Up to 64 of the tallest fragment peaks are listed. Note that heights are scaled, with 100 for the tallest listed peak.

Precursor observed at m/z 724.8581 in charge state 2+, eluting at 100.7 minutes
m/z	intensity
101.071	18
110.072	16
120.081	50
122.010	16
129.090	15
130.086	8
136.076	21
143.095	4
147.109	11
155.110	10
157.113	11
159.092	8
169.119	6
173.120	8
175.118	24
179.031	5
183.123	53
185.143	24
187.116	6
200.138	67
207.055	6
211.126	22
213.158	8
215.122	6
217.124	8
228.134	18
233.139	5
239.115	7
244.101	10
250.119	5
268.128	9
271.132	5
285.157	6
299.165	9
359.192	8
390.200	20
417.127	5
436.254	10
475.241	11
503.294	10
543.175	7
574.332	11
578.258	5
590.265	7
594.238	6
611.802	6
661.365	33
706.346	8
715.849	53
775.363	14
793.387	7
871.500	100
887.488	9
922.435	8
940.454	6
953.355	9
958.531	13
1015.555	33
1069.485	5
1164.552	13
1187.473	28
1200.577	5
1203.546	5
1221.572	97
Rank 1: QVGC(mmts)GSPLSALGSAR
Certainty: 90%
Other candidates: none close
Modifications: methylthio (MMTS) blocking on C4
Precursor mass error: +7.2 ppm
Bond coverage: 10 of 14
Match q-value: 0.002
Residues whose order the peaks leave open: Q1-V2, P7-L8, L11-S13
Peaks accounted for:
101.071	18	a1
110.072	16	?
120.081	50	?
122.010	16	?
129.090	15	?
130.086	8	?
136.076	21	?
143.095	4	?
147.109	11	?
155.110	10	?
157.113	11	?
159.092	8	?
169.119	6	?
173.120	8	?
175.118	24	y1
179.031	5	?
183.123	53	?
185.143	24	?
187.116	6	?
200.138	67	a2
207.055	6	?
211.126	22	?
213.158	8	?
215.122	6	?
217.124	8	?
228.134	18	b2
233.139	5	?
239.115	7	?
244.101	10	?
250.119	5	?
268.128	9	b3-NH3
271.132	5	?
285.157	6	b3
299.165	9	?
359.192	8	?
390.200	20	?
417.127	5	b4-NH3
436.254	10	y9++
475.241	11	?
503.294	10	y5
543.175	7	?
574.332	11	y6
578.258	5	?
590.265	7	?
594.238	6	?
611.802	6	?
661.365	33	y7
706.346	8	?
715.849	53	precursor-H2O++
775.363	14	?
793.387	7	?
871.500	100	y9
887.488	9	?
922.435	8	?
940.454	6	?
953.355	9	?
958.531	13	y10
1015.555	33	y11
1069.485	5	?
1164.552	13	y12
1187.473	28	?
1200.577	5	?
1203.546	5	b13
1221.572	97	y13

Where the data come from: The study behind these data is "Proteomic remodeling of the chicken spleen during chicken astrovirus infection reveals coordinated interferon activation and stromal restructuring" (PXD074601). Sample source (organism): Gallus gallus. Recorded for this sample: strain: specific-pathogen-free White Leghorn; material: spleen; time: 4 days post-infection. enzyme=trypsin. The instrument in this experiment was Q Exactive.